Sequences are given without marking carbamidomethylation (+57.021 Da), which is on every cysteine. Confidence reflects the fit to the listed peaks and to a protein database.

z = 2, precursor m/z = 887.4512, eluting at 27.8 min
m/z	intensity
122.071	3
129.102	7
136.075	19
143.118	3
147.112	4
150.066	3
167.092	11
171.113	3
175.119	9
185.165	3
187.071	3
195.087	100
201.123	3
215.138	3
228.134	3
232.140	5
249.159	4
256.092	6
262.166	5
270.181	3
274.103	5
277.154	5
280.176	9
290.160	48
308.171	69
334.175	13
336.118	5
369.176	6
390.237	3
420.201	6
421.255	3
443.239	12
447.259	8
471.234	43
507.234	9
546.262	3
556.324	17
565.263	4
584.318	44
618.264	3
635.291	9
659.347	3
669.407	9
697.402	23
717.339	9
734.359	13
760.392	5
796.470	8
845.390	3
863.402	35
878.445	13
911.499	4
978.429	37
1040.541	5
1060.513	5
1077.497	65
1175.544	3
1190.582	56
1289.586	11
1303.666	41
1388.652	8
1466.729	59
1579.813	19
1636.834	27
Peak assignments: 175.119 is y1, 232.140 is y2, 420.201 is y4, 507.234 is y5, 635.291 is y6, 734.359 is y7, 863.402 is y8, 978.429 is y9, 1077.497 is y10, 1190.582 is y11, 1303.666 is y12, 1466.729 is y13, 1579.813 is y14, 1636.834 is y15, 195.087 is b2, 308.171 is b3, 471.234 is b4, 584.318 is b5, 697.402 is b6, 796.470 is b7, 911.499 is b8, 1040.541 is b9, 618.264 is y6-NH3, 717.339 is y7-NH3, 845.390 is y8-H2O, 290.160 is b3-H2O, 167.092 is a2, 280.176 is a3, 443.239 is a4, 556.324 is a5, 669.407 is a6, 878.445 is prec-H2O++, 143.118 is internal GI-CO, 171.113 is internal GI, 228.134 is internal VQ, 249.159 is internal IY-CO, 277.154 is internal IY, 334.175 is internal GIY, 390.237 is internal IYL, 447.259 is internal GIYL, 136.075 is Y immonium
Ranked matches:
1. HGIYLIVDEVQSGMGR - secure, 99%
Mods: none
Molecular formula: C77H124N22O24S
Intensity explained: 90%
Bond coverage: 14 of 15
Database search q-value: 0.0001
Protein's organism: Coprothermobacter proteolyticus
Residues the ladder does not order: G13-M14

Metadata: Recorded for this sample: organism: SEM1b microbial consortium (Ruminiclostridium thermocellum, Coprothermobacter proteolyticus, Methanothermobacter thermautotrophicus and others); material: cells from culture; medium: spruce cellulose medium; time: 18 h. Enzymatic digestion was performed using trypsin. How were the spectra acquired? On Q Exactive, using HCD.